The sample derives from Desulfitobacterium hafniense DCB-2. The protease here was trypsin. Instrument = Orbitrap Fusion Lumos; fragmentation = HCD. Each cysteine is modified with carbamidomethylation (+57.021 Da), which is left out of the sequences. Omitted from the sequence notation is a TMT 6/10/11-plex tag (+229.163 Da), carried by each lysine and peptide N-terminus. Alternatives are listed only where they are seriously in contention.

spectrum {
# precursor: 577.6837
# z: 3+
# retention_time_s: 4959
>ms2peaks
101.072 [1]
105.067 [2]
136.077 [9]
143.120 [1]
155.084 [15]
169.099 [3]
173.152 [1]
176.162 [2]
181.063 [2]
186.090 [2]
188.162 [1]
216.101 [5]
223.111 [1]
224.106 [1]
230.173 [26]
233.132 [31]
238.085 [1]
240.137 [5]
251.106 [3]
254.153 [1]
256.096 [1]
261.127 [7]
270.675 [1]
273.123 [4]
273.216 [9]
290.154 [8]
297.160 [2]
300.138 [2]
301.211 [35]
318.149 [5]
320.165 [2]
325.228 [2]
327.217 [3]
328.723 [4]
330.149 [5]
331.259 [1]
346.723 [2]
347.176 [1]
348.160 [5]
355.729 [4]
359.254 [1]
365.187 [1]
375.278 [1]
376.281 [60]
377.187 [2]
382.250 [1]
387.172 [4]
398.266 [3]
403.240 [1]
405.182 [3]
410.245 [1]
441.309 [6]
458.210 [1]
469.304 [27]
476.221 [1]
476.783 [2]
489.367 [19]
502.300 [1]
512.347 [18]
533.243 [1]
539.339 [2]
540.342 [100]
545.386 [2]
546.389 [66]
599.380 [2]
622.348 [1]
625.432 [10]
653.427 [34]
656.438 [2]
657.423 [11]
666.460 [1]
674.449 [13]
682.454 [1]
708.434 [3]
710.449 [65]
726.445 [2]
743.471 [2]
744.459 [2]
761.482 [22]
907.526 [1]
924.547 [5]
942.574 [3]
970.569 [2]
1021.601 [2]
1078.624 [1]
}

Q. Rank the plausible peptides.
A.
* APAAIGPYSQGIK, firm, 99%

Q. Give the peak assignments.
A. [(376.281, "y1"), (489.367, "y2"), (546.389, "y3"), (674.449, "y4"), (761.482, "y5"), (924.547, "y6"), (1021.601, "y7"), (1078.624, "y8"), (301.211, "b1"), (398.266, "b2"), (469.304, "b3"), (540.342, "b4"), (653.427, "b5"), (710.449, "b6"), (970.569, "b8"), (359.254, "y1-NH3"), (656.438, "y4-H2O"), (657.423, "y4-NH3"), (743.471, "y5-H2O"), (744.459, "y5-NH3"), (907.526, "y6-NH3"), (502.300, "y7-H2O 2+"), (273.216, "a1"), (441.309, "a3"), (512.347, "a4"), (625.432, "a5"), (682.454, "a6"), (942.574, "a8"), (155.084, "int. GP"), (169.099, "int. PA"), (186.090, "int. QG"), (216.101, "int. SQ"), (223.111, "int. YS-CO"), (233.132, "int. PY-CO"), (240.137, "int. PAA"), (251.106, "int. YS"), (261.127, "int. PY"), (273.123, "int. SQG"), (318.149, "int. GPY"), (330.149, "int. PYS-H2O"), (348.160, "int. PYS"), (405.182, "int. GPYS"), (410.245, "int. PAAIG"), (476.221, "int. PYSQ"), (533.243, "int. PYSQG"), (101.072, "imm. Q"), (136.077, "imm. Y"), (230.173, "cleaved tag")]

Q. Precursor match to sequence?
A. The m/z should be 577.6784 in theory, so the error is +9.2 ppm.

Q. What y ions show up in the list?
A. y1, y2, y3, y4, y5, y6, y7 and y8.

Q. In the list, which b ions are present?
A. b1, b2, b3, b4, b5, b6 and b8.

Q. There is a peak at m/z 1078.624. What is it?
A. m/z 1078.624 is labelled y8, which refers to the last 8 residues (GPYSQGIK), charge 1+.